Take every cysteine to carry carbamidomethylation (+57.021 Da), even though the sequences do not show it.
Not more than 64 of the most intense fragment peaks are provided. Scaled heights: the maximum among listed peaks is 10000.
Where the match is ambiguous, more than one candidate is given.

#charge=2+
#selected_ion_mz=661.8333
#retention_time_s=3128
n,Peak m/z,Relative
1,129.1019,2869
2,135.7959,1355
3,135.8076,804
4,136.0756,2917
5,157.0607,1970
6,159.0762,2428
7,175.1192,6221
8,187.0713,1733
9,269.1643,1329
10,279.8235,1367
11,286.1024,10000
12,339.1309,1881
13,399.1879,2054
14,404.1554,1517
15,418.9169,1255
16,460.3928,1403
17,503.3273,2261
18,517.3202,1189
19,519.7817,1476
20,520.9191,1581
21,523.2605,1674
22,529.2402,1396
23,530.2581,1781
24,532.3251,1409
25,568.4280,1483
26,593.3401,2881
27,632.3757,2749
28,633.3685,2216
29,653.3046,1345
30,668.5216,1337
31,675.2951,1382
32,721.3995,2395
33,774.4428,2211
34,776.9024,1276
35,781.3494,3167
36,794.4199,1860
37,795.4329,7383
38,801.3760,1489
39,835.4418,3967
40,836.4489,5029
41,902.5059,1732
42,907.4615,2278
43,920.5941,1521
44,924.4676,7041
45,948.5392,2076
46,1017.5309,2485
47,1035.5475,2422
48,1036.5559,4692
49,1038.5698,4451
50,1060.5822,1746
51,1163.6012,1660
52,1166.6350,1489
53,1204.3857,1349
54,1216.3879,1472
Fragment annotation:
* 175.1192 = y1 +R
* 503.3273 = y4 +SLK
* 632.3757 = y5 +E
* 795.4329 = y6 +Y
* 924.4676 = y7 +E
* 157.0607 = b2 +[Formyl]-GA
* 286.1024 = b3 +E
* 399.1879 = b4 +L
* 907.4615 = y7-17
* 136.0756 = imm(Y)
First choice: [Formyl]-GAELEYESLKR [80%]

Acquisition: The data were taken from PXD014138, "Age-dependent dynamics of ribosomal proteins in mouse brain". The biological material was derived from Mus musculus. Sample details: strain: CD-1 IGS. Proteins were subjected to digestion with trypsin. Spectrometer: Orbitrap Fusion.